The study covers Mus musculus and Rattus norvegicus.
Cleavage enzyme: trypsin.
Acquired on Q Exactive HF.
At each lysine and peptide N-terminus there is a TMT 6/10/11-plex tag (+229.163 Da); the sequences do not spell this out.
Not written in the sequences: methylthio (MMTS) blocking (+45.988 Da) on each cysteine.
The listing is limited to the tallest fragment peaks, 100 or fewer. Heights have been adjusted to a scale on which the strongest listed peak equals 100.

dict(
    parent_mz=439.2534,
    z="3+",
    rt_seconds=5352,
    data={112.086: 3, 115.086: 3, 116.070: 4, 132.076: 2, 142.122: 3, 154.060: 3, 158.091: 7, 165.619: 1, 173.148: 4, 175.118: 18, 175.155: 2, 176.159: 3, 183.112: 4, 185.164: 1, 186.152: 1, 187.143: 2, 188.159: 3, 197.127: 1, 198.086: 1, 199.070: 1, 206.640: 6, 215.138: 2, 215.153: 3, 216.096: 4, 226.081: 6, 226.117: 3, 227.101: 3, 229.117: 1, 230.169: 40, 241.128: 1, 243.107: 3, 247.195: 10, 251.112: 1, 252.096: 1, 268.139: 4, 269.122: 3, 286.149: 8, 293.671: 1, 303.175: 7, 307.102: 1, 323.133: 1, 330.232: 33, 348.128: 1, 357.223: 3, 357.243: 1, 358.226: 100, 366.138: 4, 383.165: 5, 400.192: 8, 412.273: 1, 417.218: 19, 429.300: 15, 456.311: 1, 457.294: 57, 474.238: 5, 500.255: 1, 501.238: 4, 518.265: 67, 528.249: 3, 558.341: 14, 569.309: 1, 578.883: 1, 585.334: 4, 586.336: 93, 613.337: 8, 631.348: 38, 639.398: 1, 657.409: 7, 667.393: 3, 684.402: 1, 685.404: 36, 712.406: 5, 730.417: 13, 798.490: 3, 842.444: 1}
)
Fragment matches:
| m/z | ion |
|---|---|
| 358.226 | b1 |
| 586.336 | b3 |
| 518.265 | y4 |
| 457.294 | b2 |
| 230.169 | whole tag |
| 631.348 | y5 |
| 685.404 | b4 |
| 330.232 | a1 |
| 417.218 | y3 |
| 175.118 | y1 |
| 429.300 | a2 |
| 558.341 | a3 |
| 730.417 | y6 |
| 286.149 | y2-NH3 |
| 613.337 | y5-H2O |
| 400.192 | y3-NH3 |
| 158.091 | y1-NH3 |
| 303.175 | y2 |
| 657.409 | a4 |
| 712.406 | y6-H2O |
| 501.238 | y4-NH3 |
| 216.096 | internal TN |
| 243.107 | internal NQ |
| 798.490 | b5 |
| 112.086 | imm R-NH3 |
| 667.393 | b4-H2O |
| 215.138 | internal LT |
| 187.143 | internal LT-CO |
| 569.309 | b3-NH3 |
| 197.127 | internal LT-H2O |
| 229.117 | internal VE |
| 500.255 | y4-H2O |
| 198.086 | internal TN-H2O |
First choice: QVEVLTNQR (prob. 99%)
Modifications: only the fixed ones | Calculated monoisotopic mass: 1314.7459 Da | Precursor error: -5.7 ppm | Bond coverage: 8 of 8 | Neutral mass: 1314.738 Da